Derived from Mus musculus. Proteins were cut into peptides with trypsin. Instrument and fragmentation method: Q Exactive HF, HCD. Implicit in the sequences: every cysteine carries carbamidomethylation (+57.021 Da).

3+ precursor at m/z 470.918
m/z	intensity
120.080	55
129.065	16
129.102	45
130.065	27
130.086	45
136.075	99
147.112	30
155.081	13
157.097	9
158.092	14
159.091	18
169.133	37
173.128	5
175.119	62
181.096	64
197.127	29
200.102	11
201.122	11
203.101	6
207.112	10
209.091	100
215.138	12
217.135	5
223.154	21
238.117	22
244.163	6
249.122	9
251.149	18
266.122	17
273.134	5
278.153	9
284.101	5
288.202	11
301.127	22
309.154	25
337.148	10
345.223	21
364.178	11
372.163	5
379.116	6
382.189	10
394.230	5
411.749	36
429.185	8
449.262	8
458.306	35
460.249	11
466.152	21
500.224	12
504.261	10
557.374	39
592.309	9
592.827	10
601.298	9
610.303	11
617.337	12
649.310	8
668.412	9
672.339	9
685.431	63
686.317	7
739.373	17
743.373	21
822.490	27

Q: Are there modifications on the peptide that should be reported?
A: No reportable modification.

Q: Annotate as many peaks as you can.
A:
136.075 imm Y
158.092 y1-NH3
175.119 y1
200.102 int(GAA)
209.091 b2-H2O
288.202 y2
337.148 b4-H2O
372.163 int(AYH)
411.749 y7++
429.185 int(YHQ)
458.306 y4
500.224 int(AYHQ)
557.374 y5
592.827 y11++
610.303 b12-NH3++
668.412 y6-NH3
685.431 y6
822.490 y7

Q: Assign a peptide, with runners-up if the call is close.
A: EPGAAYHQVGLLR (99%)

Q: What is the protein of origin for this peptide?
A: tRNA-specific adenosine deaminase 1 (Adat1, Q9JHI2), residues 268 to 280.

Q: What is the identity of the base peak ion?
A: m/z 209.091 is b2-H2O: the first 2 residues (EP), charge 1+ after loss of water.